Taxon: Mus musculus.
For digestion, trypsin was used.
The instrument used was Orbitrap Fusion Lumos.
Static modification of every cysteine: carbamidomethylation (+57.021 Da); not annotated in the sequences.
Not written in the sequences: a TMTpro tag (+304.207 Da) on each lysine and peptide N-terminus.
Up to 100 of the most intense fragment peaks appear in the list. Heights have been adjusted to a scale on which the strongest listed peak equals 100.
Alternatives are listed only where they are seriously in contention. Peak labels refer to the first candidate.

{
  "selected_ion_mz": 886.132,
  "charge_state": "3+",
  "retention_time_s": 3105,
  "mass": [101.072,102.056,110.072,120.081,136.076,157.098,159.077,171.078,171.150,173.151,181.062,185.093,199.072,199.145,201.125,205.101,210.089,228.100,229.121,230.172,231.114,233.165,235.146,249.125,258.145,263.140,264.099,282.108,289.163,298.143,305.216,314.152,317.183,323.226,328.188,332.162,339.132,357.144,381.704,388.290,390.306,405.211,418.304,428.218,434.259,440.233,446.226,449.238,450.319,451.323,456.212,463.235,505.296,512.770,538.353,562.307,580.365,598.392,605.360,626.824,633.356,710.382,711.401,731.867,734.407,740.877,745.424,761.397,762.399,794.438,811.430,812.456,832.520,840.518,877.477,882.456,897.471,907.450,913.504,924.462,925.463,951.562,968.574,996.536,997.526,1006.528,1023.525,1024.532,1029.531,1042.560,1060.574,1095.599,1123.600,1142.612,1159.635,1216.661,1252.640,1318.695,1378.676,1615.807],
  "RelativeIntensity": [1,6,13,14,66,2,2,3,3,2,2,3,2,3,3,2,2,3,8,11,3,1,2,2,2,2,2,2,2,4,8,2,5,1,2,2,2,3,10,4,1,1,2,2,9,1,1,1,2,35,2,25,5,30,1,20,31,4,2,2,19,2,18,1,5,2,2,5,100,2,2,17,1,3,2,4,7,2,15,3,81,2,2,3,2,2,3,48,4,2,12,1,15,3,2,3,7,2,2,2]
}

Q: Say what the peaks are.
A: 451.32 -> y1 +K, 580.37 -> y2 +E, 711.40 -> y3 +M, 812.46 -> y4 +T, 913.50 -> y5 +T, 1060.57 -> y6 +F, 1159.64 -> y7 +V, 1216.66 -> y8 +G, 434.26 -> b1 +E, 505.30 -> b2 +A, 633.36 -> b4 +GA, 762.40 -> b5 +E, 925.46 -> b6 +Y, 1024.53 -> b7 +V, 1123.60 -> b8 +V, 1252.64 -> b9 +E, 794.44 -> y4-H2O, 1042.56 -> y6-H2O, 1142.61 -> y7-NH3, 907.45 -> b6-H2O, 1006.53 -> b7-H2O, 605.36 -> a4, 734.41 -> a5, 897.47 -> a6, 996.54 -> a7, 1095.60 -> a8, 157.10 -> internal-GV, 159.08 -> internal-TG, 171.15 -> internal-VV-CO, 199.15 -> internal-VV, 201.13 -> internal-VE-CO, 229.12 -> internal-VE, 231.11 -> internal-FT-H2O, 235.15 -> internal-YV-CO, 249.13 -> internal-FT, 258.15 -> internal-TGV, 263.14 -> internal-YV, 328.19 -> internal-VVE, 449.24 -> internal-VFTT, 102.06 -> Imm-E, 120.08 -> Imm-F, 136.08 -> Imm-Y, 305.22 -> tag ion

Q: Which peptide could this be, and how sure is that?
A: EAGAEYVVESTGVFTTMEK
How sure: 0.99

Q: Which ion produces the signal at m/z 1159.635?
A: At m/z 1159.635: y7, corresponding to the last 7 residues (VFTTMEK), charge 1+.

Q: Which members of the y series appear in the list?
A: y1, y2, y3, y4, y5, y6, y7 and y8.

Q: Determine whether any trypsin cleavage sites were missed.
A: It has none.

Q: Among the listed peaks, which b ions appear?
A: b1, b2, b4, b5, b6, b7, b8 and b9.